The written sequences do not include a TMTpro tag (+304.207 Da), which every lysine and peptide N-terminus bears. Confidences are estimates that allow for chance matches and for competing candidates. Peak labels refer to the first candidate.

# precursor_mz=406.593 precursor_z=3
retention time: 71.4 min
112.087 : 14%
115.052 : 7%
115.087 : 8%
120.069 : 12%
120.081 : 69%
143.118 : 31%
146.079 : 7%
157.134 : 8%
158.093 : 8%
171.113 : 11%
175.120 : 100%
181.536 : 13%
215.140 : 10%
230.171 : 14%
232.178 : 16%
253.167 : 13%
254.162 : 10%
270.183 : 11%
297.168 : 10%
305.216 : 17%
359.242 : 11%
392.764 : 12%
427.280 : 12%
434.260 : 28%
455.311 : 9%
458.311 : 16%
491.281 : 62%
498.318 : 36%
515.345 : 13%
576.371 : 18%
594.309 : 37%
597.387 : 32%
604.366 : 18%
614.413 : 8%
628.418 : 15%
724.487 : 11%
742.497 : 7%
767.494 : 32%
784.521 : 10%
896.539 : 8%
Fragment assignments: 175.120 y1 +R; 515.345 y4 +ALR; 614.413 y5 +V; 784.521 y7 +GI; 392.764 y7(2+); 434.260 b1 +E; 491.281 b2 +G; 604.366 b3 +I; 158.093 y1-NH3; 427.280 y3-NH3; 498.318 y4-NH3; 597.387 y5-NH3; 767.494 y7-NH3; 576.371 a3; 143.118 int(GI-CO); 171.113 int(GI); 270.183 int(GIV); 112.087 R-NH3 immonium; 305.216 whole tag
Possible sequences:
#1 EGIVALRR | firm
Modified residues: only the fixed ones | Matched intensity: 60% | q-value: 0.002 | From protein: T-complex protein 1 subunit zeta (Cct6a, P80317) | Position in protein: 308-315

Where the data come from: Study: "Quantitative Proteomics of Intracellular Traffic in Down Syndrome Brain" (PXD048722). Sample: Mus musculus. Experimental condition: strain: Ts65Dn x B6C3F1 offspring; material: cerebral cortex synaptic fraction; extract: Triton-insoluble synaptic fraction. enzyme=trypsin. The peptides were measured on Orbitrap Fusion.